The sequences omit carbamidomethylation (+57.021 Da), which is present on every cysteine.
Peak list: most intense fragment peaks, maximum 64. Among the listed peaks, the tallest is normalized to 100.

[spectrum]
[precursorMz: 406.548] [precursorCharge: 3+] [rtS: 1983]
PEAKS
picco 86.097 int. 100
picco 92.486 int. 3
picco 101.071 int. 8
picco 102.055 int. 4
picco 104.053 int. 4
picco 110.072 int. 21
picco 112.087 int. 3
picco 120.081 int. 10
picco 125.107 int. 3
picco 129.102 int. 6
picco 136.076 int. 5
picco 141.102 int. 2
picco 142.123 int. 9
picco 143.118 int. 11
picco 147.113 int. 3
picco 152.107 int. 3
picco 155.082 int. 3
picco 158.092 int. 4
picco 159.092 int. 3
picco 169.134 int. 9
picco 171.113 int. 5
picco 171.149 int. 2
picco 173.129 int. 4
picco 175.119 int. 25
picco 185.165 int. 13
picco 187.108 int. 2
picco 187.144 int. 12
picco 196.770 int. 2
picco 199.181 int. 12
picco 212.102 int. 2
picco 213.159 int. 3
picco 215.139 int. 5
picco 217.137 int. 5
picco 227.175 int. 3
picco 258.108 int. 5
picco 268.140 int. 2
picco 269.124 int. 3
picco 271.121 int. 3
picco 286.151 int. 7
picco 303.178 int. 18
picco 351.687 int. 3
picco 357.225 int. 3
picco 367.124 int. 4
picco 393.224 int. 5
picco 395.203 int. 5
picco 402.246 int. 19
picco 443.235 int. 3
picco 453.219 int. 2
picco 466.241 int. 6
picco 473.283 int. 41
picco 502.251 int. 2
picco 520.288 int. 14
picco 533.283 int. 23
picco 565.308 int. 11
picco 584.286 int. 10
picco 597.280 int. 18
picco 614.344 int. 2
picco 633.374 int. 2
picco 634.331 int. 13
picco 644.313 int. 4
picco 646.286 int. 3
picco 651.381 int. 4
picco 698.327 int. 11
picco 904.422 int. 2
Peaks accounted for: [(86.097, "Imm-L/I"), (102.055, "Imm-E"), (129.102, "y1-H2O"), (147.113, "y1"), (187.108, "y2-NH3"), (187.144, "a2"), (215.139, "b2"), (395.203, "y7++"), (502.251, "y9++"), (904.422, "y8")]
Call: ITVDEVDLEGK - 85%
Modified residues: none; Monoisotopic mass: 1216.6187 Da; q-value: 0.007; Taxon: Dicentrarchus labrax; Measured neutral mass: 1216.622 Da; Stretches of unproven order: I1-T2, E5-G10

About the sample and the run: Organism(s): Dicentrarchus labrax. Digestion of the proteins employed trypsin. Instrument: Q Exactive.